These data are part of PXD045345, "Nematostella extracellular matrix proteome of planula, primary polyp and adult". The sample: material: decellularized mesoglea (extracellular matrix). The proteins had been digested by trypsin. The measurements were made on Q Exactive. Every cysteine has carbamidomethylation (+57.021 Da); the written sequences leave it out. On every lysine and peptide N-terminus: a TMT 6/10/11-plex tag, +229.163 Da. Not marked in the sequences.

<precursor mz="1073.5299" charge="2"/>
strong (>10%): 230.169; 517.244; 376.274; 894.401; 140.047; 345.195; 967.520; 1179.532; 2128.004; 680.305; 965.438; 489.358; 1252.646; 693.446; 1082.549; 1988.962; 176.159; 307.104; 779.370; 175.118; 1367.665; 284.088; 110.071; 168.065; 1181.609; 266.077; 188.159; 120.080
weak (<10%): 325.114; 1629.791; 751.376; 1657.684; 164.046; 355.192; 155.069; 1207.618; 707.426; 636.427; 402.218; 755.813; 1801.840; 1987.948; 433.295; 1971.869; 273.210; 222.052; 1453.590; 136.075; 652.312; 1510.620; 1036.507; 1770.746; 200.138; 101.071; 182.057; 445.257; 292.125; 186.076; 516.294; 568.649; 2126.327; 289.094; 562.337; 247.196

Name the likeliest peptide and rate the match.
{"DGDYVDAVN(deam)CNGFIK": 0.99}

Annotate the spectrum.
120.080: imm. F
136.075: imm. Y
230.169: intact tag
345.195: b1
376.274: y1
402.218: b2
489.358: y2
517.244: b3
636.427: y3
652.312: a4
680.305: b4
693.446: y4
751.376: a5
779.370: b5
894.401: b6
965.438: b7
967.520: y6
1082.549: y7
1179.532: b9
1181.609: y8
1252.646: y9
1367.665: y10
1453.590: b11
1510.620: b12
1629.791: y12
1657.684: b13
1801.840: y14